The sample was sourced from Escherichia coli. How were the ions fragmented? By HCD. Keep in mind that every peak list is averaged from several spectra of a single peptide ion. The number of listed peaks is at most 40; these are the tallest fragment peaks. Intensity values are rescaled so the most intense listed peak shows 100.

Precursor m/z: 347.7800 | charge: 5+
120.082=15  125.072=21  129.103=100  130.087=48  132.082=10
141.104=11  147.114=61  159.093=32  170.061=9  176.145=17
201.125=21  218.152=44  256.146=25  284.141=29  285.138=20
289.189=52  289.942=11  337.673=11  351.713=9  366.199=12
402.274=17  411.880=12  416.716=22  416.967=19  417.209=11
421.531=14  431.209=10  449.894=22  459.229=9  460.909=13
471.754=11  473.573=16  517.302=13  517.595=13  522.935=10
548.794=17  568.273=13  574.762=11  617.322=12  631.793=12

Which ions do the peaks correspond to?
mz,ion
129.10,y(1)-H2O
147.11,y(1)
289.19,y(3)
130.09,y(1)-NH3
218.15,y(2)
159.09,imm(W)
284.14,int(PW)
256.15,int(PW-CO)
201.13,y(2)-NH3
285.14,int(FH)
548.79,y(10)^2
402.27,y(4)
120.08,imm(F)
460.91,y(12)^3
568.27,int(PWFH)
517.30,y(5)
366.20,y(10)^3
617.32,y(11)^2
471.75,y(9)-NH3^2
141.10,a(2)
431.21,int(PWF)
522.94,y(13)^3
351.71,y(7)^2

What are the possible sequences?
APWFHHQEGKDIAAK [almost certain, 99%]